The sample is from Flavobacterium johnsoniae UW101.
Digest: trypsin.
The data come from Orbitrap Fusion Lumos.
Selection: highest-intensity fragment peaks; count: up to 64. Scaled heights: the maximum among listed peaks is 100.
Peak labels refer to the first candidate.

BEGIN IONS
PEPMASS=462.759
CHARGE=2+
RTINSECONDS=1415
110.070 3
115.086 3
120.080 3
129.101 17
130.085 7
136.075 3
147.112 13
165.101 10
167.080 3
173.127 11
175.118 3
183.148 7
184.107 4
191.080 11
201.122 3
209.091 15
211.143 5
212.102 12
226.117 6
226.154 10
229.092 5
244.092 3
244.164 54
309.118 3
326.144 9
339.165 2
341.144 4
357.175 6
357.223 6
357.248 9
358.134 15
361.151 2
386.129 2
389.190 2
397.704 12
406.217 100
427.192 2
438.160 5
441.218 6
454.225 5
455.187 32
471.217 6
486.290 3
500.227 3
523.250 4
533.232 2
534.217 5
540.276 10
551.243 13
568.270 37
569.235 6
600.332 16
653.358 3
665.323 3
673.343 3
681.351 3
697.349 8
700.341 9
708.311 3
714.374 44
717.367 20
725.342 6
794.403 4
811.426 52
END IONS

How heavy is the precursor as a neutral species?
The calculation (m/z − 1.00728) × 2 returns 923.503 Da.

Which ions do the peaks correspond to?
129.101 (y1-H2O) | 130.085 (y1-NH3) | 147.112 (y1) | 183.148 (a2) | 184.107 (PN-CO internal) | 211.143 (b2) | 212.102 (PN internal) | 226.154 (y2-H2O) | 229.092 (NN internal) | 244.092 (NE internal) | 244.164 (y2) | 326.144 (PNN internal) | 339.165 (NEL-H2O internal) | 357.175 (NEL internal) | 357.248 (y3) | 358.134 (NNE internal) | 397.704 (y7-NH3++) | 406.217 (y7++) | 454.225 (NELP internal) | 455.187 (PNNE internal) | 471.217 (NNEL internal) | 486.290 (y4) | 540.276 (a5) | 551.243 (b5-NH3) | 568.270 (b5) | 600.332 (y5) | 653.358 (a6) | 665.323 (PNNELP internal) | 681.351 (b6) | 697.349 (y6-NH3) | 714.374 (y6) | 794.403 (y7-NH3) | 811.426 (y7)

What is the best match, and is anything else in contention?
IPNNELPK 0.99

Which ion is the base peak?
m/z 406.217: y7++, the last 7 residues (PNNELPK), charge 2+.

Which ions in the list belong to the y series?
y1, y2, y3, y4, y5, y6 and y7.

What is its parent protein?
Candidate alpha-glycosyltransferase Glycosyltransferase family 4 (Fjoh_0308, A5FN77), residues 251 to 258.